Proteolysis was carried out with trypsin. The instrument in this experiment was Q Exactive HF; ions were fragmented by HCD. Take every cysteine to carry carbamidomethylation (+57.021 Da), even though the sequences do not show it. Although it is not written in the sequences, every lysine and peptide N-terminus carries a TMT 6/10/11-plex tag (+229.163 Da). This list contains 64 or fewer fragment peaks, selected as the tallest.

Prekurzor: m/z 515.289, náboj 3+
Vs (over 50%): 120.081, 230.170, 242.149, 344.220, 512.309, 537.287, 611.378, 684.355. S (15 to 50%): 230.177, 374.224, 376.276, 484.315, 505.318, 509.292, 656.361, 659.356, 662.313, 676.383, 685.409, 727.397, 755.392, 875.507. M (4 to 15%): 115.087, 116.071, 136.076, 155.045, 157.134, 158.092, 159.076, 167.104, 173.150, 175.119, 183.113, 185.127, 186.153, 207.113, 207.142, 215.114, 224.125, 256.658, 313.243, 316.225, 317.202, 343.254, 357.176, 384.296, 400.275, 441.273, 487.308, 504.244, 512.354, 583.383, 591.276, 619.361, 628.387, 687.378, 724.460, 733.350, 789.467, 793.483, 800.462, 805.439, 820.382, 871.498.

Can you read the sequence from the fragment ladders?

The precursor ion at m/z 515.289 carries charge 3+, so its neutral mass is 1542.845 Da.

y-ion series, C-terminus onward, starting at 19.018 (water plus a proton):
y1 376.276: +357.258 = K(+229.16)
y2 505.318: +129.042 = E
y3 619.361: +114.043 = N
y4 676.383: +57.022 = G
y5 789.467: +113.084 = L/I
From the last y ion to the intact peptide (MH+): 754.39 = unidentified residues

b series, N-terminal end first, starting from the mass of a proton (1.007):
b1 317.202: +316.195 = S with the terminal +229.16
b2 374.224: +57.022 = G
b3 537.287: +163.063 = Y
b4 684.355: +147.068 = F
b5 755.392: +71.037 = A

The peptide in the match is SGYFALGNEK, at 1542.845 Da by calculation. The steps do not tell L from I, so the letters chosen there are not shown by the ladders.

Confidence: 99%
Annotation: 376.276 is y1, 505.318 is y2, 619.361 is y3, 676.383 is y4, 789.467 is y5, 317.202 is b1, 374.224 is b2, 537.287 is b3, 684.355 is b4, 755.392 is b5, 487.308 is y2-H2O, 659.356 is y4-NH3, 656.361 is a4, 727.397 is a5, 157.134 is internal AL-CO, 185.127 is internal AL, 242.149 is internal ALG, 120.081 is imm F, 136.076 is imm Y, 230.170 is cleaved tag